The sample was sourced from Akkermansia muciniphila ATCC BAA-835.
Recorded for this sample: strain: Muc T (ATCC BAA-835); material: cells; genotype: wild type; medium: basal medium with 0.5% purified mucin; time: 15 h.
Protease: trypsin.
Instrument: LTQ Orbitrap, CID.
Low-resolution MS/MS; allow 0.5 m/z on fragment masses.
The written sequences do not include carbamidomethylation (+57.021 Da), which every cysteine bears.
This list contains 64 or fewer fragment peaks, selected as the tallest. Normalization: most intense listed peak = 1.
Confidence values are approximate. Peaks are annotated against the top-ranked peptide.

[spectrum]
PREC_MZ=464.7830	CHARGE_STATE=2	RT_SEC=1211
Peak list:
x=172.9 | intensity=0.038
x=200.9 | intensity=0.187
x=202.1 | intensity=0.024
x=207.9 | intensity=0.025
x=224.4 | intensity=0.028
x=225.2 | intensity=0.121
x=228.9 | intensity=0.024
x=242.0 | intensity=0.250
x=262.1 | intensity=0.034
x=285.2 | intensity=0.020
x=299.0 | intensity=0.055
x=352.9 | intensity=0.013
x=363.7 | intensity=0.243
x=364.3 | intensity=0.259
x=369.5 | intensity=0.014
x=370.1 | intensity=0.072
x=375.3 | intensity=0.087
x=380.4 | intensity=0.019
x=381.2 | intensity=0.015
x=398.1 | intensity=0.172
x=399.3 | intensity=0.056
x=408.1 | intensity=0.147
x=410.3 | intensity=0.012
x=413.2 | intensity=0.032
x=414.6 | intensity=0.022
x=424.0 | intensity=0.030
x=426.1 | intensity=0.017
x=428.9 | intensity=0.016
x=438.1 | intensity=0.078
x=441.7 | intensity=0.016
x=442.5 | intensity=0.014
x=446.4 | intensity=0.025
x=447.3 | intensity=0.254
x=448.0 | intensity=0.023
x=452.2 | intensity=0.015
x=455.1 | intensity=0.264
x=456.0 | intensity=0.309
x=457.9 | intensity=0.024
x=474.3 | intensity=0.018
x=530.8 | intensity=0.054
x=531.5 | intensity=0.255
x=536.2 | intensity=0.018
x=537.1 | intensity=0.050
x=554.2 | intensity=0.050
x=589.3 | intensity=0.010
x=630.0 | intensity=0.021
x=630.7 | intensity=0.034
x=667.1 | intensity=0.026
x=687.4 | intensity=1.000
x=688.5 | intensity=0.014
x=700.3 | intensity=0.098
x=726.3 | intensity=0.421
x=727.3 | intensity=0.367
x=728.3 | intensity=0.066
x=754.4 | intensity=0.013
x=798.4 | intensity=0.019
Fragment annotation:
262.1  y2
375.3  y3
531.5  y5
687.4  y7
408.1  y8 2+
242.0  b2
299.0  b3
398.1  b4
455.1  b5
554.2  b6
667.1  b7
225.2  b2-NH3
438.1  b5-NH3
537.1  b6-NH3
370.1  a4
456.0  precursor-H2O 2+
688.5  y7 13C
Top hit: LQGVGVISR, probability 0.99
Modifications: none; Molecular formula: C40H73N13O12; Calculated monoisotopic mass: 927.5502 Da; Explained intensity: 53%; From protein: NADH-quinone oxidoreductase subunit D (nuoD, B2ULZ0); Protein positions: 223-231; Neutral mass: 927.551 Da